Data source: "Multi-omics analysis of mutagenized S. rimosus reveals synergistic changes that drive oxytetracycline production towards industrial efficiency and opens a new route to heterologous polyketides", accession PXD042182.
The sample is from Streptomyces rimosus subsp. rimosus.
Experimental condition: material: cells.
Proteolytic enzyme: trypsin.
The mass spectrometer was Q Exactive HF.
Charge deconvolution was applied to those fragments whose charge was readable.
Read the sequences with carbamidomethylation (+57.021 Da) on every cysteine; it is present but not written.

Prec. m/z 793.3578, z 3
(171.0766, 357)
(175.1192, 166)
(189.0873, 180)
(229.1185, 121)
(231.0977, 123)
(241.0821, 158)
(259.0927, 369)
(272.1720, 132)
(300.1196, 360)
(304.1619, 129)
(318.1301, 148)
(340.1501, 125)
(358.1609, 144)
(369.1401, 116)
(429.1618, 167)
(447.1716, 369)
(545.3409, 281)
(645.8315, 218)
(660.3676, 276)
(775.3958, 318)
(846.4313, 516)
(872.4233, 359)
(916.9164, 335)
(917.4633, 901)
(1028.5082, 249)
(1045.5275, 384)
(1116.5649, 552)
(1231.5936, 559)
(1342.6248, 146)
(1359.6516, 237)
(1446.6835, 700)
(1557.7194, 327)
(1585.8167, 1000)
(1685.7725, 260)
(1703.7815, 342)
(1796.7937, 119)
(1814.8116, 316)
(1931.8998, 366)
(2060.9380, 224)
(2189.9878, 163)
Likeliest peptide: STEEVEEQSQDAQAADDLKER [confident, 99%]
Modifications: none | Molecular formula: C94H152N28O44 | Mass error: -0.1 ppm | Intensity explained: 84% | Cleavages seen: 17 of 20 | Organism: Streptomyces rimosus | Observed mass: 2377.052 Da
Labelled peaks:
  171.0766 b2-H2O
  175.1192 y1
  189.0873 b2
  229.1185 internal EV
  231.0977 internal TE
  241.0821 internal EE-H2O
  259.0927 internal EE
  300.1196 b3-H2O
  304.1619 y2
  318.1301 b3
  340.1501 internal EEV-H2O
  358.1609 internal EEV
  429.1618 b4-H2O
  447.1716 b4
  545.3409 y4
  660.3676 y5
  775.3958 y6
  846.4313 y7
  916.9164 y16²⁺
  917.4633 y8
  1028.5082 y9-NH3
  1045.5275 y9
  1116.5649 y10
  1231.5936 y11
  1342.6248 y12-NH3
  1359.6516 y12
  1446.6835 y13
  1557.7194 y14-NH3
  1685.7725 y15-H2O
  1703.7815 y15
  1814.8116 y16-H2O
  1931.8998 y17
  2060.9380 y18
  2189.9878 y19